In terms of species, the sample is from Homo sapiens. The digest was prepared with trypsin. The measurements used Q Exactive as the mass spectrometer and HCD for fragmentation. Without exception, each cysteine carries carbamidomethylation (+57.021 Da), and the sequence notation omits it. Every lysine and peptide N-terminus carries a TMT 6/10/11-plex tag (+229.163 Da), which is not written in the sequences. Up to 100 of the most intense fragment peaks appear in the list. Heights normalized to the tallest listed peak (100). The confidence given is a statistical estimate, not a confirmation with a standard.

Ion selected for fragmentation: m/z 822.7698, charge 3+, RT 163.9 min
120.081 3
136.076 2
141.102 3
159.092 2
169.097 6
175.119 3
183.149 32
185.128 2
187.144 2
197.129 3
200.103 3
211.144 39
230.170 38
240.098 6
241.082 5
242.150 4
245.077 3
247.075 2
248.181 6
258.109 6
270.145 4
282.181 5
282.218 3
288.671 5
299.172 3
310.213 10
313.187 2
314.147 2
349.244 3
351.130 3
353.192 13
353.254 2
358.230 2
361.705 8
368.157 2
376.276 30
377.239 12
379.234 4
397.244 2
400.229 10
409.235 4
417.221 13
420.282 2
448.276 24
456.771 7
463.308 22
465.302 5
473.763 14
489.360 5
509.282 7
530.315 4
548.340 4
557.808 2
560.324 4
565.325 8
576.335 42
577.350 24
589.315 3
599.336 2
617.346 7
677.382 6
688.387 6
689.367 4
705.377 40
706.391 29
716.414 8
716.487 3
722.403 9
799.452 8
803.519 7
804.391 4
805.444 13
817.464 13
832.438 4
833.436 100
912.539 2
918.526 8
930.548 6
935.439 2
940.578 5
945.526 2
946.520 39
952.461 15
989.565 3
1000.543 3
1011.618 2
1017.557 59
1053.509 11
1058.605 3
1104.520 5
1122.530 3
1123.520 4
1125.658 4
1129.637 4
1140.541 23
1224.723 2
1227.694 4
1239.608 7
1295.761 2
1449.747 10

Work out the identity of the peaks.
833.436 (b5) | 1017.557 (b7) | 576.335 (b3) | 705.377 (b4) | 946.520 (b6) | 211.144 (int(PL)) | 230.170 (tag ion) | 183.149 (int(PL-CO)) | 376.276 (y1) | 706.391 (y4) | 448.276 (b2) | 577.350 (y3) | 1140.541 (y8) | 463.308 (y2) | 952.461 (y6) | 805.444 (a5) | 377.239 (b1) | 1053.509 (y7) | 1449.747 (y11) | 310.213 (int(PLV)) | 918.526 (a6) | 1239.608 (y9) | 240.098 (int(QE-H2O)) | 677.382 (a4) | 688.387 (y4-H2O) | 169.097 (int(AP)) | 258.109 (int(QE)) | 282.181 (int(IAP)) | 1123.520 (y8-NH3) | 560.324 (y3-NH3) | 1227.694 (b9) | 689.367 (y4-NH3) | 242.150 (int(QI)) | 548.340 (a3) | 804.391 (y5-NH3) | 349.244 (a1) | 1122.530 (y8-H2O) | 989.565 (a7) | 200.103 (int(AQ)) | 245.077 (int(DE)) | 141.102 (int(AP-CO)) | 120.081 (Imm-F) | 247.075 (int(MD)) | 935.439 (y6-NH3) | 420.282 (a2) | 397.244 (int(PLVS)) | 185.128 (int(IA)) | 313.187 (int(QIA))

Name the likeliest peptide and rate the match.
FAQEQIAPLVSTMDENSK
Assignment confidence: 99%

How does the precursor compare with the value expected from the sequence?
theoretical_mz=822.7699; error=-0.1 ppm.

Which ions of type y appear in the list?
y1, y2, y3, y4, y6, y7, y8, y9 and y11.

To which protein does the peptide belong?
Short/branched chain specific acyl-CoA dehydrogenase, mitochondrial (ACADSB, P45954), residues 71 to 88.

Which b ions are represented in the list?
b1, b2, b3, b4, b5, b6, b7 and b9.